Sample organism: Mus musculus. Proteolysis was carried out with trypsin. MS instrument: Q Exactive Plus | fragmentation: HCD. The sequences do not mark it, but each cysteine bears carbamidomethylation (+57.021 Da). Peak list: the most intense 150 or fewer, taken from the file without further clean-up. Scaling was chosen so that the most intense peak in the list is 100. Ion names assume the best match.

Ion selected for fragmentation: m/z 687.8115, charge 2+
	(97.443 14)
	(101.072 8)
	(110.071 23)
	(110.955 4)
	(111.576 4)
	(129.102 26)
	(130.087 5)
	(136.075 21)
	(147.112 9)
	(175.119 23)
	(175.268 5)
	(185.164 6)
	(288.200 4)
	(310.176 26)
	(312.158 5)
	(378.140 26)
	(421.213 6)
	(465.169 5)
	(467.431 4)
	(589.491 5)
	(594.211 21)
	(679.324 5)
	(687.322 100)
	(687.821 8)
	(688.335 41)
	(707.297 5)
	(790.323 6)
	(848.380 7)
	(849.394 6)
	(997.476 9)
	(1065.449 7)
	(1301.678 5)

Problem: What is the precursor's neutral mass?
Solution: Taking the proton mass 1.00728 off the m/z and then multiplying by 2 gives 1373.608 Da.

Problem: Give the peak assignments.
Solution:
y1 +K 147.112
y2 +Y 310.176
y8 997.476
b3 +(-17.03)-QEH 378.140
b4 +S 465.169
b5 +E 594.211
b6 +L 707.297
b9 +TEQ 1065.449
y1-H2O 129.102
y1-NH3 130.087
y3-NH3 421.213
b7-H2O 790.323
Imm-Q 101.072
Imm-H 110.071
Imm-Y 136.075

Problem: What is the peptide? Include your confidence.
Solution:
1. (-17.03)-QEHSELTEQYK [99%]

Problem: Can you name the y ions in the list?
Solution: y1, y2 and y8.

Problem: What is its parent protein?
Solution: Calcium-binding and coiled-coil domain-containing protein 1 (Calcoco1, Q8CGU1), residues 193 to 203.

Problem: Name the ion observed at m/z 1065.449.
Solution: At m/z 1065.449 the ion is b9, which denotes the first 9 residues (QEHSELTEQ), charge 1+.